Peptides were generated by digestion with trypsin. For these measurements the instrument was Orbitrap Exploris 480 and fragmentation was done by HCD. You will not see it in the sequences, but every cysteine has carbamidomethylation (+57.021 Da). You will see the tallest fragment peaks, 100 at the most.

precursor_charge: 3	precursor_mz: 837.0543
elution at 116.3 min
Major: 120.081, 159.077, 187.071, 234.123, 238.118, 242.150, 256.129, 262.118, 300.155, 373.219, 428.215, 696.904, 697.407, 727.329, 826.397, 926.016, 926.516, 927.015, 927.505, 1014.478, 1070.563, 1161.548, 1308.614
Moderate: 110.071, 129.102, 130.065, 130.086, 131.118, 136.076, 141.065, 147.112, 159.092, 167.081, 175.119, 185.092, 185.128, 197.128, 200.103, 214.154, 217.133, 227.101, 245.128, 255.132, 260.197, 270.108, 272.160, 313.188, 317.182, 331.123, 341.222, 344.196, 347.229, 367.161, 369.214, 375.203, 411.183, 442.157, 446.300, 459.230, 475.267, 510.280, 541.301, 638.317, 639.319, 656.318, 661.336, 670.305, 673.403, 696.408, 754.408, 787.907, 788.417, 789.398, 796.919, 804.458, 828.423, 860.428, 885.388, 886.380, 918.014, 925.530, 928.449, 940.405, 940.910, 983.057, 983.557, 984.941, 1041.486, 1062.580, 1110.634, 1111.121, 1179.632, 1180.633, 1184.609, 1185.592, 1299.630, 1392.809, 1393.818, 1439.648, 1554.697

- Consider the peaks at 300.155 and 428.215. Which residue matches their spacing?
  The step is 128.060; glutamine (Q) has residue mass 128.059 and matches it.

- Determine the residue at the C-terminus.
  Residue: arginine (R).

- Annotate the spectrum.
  {"y1": 175.119, "y3": 373.219, "y4": 510.280, "y5": 670.305, "y6": 727.329, "y7": 826.397, "y9": 1014.478, "y10": 1161.548, "y11": 1308.614, "y12": 1439.648, "y13": 1554.697, "y15++": 885.388, "y17++": 984.941, "y18++": 1041.486, "b2": 187.071, "b3": 300.155, "b4": 428.215, "b5": 541.301, "y16-H2O++": 940.405, "y16-NH3++": 940.910, "b4-NH3": 411.183, "a2": 159.077, "a3": 272.160, "internal ALQ": 313.188, "internal TND": 331.123, "imm H": 110.071, "imm F": 120.081}

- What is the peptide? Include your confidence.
  DALQLAQTNDMFFSTVGCHPTR - 99%

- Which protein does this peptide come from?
  Deoxyribonuclease TATDN1 (Tatdn1, Q6P8M1), residues 59 to 80.

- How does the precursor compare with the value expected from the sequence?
  The mass error is -4.6 ppm, as the calculated m/z is 837.0581.

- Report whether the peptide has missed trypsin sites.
  No site was missed.